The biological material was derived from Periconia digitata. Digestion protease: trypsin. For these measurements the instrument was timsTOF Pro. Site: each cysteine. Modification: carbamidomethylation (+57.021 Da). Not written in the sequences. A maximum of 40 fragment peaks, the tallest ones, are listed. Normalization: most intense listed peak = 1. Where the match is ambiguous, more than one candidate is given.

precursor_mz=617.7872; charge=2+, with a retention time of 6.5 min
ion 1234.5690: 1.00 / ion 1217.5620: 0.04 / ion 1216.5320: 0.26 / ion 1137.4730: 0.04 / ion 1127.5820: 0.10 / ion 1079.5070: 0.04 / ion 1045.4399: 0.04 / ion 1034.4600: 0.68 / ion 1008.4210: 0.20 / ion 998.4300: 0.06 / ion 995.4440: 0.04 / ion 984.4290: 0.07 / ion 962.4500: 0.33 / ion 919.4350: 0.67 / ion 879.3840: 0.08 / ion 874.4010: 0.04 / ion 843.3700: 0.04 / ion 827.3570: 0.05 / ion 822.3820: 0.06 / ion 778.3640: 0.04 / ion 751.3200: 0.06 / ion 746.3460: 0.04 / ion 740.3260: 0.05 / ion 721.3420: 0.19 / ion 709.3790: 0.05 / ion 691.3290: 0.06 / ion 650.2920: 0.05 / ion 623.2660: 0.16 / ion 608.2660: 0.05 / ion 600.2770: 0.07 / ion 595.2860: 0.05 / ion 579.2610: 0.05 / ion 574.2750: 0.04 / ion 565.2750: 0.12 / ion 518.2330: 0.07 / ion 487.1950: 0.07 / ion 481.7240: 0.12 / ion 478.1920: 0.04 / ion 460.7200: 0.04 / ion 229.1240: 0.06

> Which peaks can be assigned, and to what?
ion	m/z
prec	1234.5690
y10	1034.4600
y9	919.4350
y11-H2O++	565.2750
y8	822.3820
y5	579.2610
y6	650.2920
y11++	574.2750
b11	1079.5070

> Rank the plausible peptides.
1) SIDPTAAHQSAH (almost certain, 99%)

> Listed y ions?
y5, y6, y8, y9, y10 and y11.

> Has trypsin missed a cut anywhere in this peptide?
Zero.